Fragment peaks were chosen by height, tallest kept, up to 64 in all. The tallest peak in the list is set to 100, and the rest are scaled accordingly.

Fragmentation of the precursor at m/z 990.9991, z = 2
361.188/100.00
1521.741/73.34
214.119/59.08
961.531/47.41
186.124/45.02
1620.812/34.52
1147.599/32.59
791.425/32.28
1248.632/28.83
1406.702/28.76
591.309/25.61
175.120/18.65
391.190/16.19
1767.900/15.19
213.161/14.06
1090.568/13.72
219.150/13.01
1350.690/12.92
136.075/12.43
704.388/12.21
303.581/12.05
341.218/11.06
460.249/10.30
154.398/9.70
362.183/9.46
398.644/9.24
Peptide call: NVFVN[Deamidated]GTTGEGLSLSISER
Match probability: 0.98
Elemental formula: C84H137N23O32 | Theoretical neutral mass: 1979.9800 Da | Error: +1.8 ppm | Explained intensity: 85% | Bond coverage: 13 of 18 | Taxon: Bos taurus | Precursor neutral mass: 1979.984 Da
Peak annotations: 361.188 b3; 1521.741 y15; 214.119 b2; 961.531 y9; 186.124 a2; 1620.812 y16; 1147.599 y11; 791.425 y7; 1248.632 y12; 1406.702 y14; 591.309 y5; 175.120 y1; 391.190 y3; 1767.900 y17; 1090.568 y10; 704.388 y6; 460.249 b4

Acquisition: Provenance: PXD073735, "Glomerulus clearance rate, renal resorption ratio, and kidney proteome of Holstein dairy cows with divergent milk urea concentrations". Material from Bos taurus was analysed. Sample conditions: strain: German Holstein; material: kidney cortex and medulla; medium: total mixed ration, 15% crude protein. Cleaved with trypsin. Recorded on Q Exactive HF.